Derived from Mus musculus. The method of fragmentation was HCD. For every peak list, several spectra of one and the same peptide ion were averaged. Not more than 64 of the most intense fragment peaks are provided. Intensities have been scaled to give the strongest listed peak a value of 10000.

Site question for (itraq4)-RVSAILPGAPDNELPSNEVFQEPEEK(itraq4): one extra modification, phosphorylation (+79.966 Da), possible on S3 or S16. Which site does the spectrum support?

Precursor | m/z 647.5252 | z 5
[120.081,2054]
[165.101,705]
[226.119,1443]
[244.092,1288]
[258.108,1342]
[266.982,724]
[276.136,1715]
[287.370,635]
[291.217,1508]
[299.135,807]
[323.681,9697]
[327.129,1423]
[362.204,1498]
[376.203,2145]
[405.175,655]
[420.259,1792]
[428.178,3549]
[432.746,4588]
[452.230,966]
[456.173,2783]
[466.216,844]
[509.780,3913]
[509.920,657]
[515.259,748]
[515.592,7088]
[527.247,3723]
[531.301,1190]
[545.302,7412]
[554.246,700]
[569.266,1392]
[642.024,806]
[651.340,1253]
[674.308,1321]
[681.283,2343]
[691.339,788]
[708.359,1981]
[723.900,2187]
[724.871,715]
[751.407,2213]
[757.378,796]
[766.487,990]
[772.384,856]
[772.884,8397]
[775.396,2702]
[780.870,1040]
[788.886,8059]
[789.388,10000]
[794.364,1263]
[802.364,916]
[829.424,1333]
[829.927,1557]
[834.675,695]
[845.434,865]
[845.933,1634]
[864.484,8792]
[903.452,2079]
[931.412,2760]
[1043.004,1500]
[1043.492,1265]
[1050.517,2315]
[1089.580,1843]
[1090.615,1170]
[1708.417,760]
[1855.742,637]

S3, not S16, is consistent with b13(2+) at 772.884, y12(2+) at 788.886 and b6 at 864.484. Site assignment: S3 ((itraq4)-RVS(ph)AILPGAPDNELPSNEVFQEPEEK(itraq4)).

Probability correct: 99%
Labelled peaks: 120.081 = imm F, 226.119 = internal PGA, 244.092 = internal NE, 258.108 = internal QE, 276.136 = internal FQ, 291.217 = y1, 299.135 = internal PSN, 323.681 = y4(2+), 327.129 = internal PDN, 376.203 = b5(2+), 405.175 = internal FQE, 420.259 = y2, 428.178 = internal PSNE, 432.746 = b6(2+), 452.230 = y6(2+), 456.173 = internal PDNE, 509.780 = b8(2+), 527.247 = internal PSNEV, 545.302 = b9(2+), 651.340 = b11(2+), 674.308 = internal PSNEVF, 708.359 = b12(2+), 723.900 = b13-98(2+), 751.407 = b5, 757.378 = y5-18, 772.884 = b13(2+), 775.396 = y5, 788.886 = y12(2+), 789.388 = y12(2+) isotope, 829.424 = b14(2+), 829.927 = b14(2+) isotope, 845.434 = y13(2+), 845.933 = y13(2+) isotope, 864.484 = b6, 903.452 = y6, 1043.004 = b18(2+), 1043.492 = b18(2+) isotope, 1050.517 = y7, 1089.580 = b9